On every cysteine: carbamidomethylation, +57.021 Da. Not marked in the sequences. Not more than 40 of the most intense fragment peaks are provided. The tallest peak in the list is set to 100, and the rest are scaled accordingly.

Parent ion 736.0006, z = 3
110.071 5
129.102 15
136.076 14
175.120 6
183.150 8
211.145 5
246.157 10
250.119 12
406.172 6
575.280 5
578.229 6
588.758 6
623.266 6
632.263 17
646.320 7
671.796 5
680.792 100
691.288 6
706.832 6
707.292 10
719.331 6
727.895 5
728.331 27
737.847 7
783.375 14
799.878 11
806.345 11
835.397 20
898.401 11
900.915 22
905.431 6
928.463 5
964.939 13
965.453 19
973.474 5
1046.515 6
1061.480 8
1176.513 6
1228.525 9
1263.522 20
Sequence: unidentified
Neutral mass: 2204.980 Da

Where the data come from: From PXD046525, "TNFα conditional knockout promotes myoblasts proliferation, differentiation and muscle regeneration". Taxon: Mus musculus. Recorded for this sample: material: primary myoblasts; genotype: floxed control (Tnf flox); time: 2 days differentiation; extract: cytoplasmic protein fraction. Enzyme used for proteolysis: trypsin. Spectra were recorded on Orbitrap Exploris 480 using HCD fragmentation.